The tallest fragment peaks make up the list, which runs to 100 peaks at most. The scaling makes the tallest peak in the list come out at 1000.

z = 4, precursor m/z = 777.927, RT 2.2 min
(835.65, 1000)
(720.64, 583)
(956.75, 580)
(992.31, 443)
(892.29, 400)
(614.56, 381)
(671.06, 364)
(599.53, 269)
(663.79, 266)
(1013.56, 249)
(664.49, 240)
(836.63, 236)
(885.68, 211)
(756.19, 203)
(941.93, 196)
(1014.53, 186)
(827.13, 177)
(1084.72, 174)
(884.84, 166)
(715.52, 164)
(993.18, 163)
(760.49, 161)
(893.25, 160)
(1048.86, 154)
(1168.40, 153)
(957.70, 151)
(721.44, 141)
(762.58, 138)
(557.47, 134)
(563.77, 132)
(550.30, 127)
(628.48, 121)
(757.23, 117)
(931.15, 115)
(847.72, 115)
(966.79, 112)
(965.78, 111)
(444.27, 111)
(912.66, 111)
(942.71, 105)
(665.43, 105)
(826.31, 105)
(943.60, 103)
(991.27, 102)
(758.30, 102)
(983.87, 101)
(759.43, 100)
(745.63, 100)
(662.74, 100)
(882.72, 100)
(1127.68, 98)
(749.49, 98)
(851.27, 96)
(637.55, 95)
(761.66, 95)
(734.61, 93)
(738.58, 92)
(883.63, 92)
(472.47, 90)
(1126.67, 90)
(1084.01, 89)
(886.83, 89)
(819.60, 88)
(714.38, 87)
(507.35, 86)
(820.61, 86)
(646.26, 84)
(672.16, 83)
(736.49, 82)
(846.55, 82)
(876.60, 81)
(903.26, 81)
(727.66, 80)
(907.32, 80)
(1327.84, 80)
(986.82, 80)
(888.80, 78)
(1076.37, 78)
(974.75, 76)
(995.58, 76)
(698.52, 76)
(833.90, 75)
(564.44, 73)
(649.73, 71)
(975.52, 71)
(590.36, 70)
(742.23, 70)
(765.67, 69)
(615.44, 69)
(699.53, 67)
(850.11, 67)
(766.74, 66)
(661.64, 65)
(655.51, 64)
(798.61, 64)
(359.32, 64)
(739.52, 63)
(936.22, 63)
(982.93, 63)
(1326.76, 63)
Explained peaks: y6 715.52; y11²⁺ 614.56; y12²⁺ 671.06; y16²⁺ 892.29; y17²⁺ 956.75; y18²⁺ 992.31; y19²⁺ 1048.86; y22²⁺ 1168.40; b7 646.26; b11 1013.56; b12 1126.67; b14 1326.76; b15²⁺ 720.64; b11-H2O 995.58; y10²⁺ or y15³⁺ 557.47; y15²⁺ or b17²⁺ 835.65; y20²⁺ or b22²⁺ 1084.01; b11 isotope 1014.53
Possible identities:
1. IATFGGVQPAALAELTEVLNGLLDGQNLKR (0.99)
Mods: none
Chemical formula: C138H230N38O43
Matched intensity: 37%
Cleavages seen: 10 of 29
Neutral mass: 3107.679 Da

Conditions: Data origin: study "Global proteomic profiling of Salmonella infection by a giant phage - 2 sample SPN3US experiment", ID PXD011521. The protein sample was treated with trypsin for digestion. These spectra were measured on LTQ Orbitrap Velos. Fragments were measured at unit resolution, so match them within 0.5 m/z.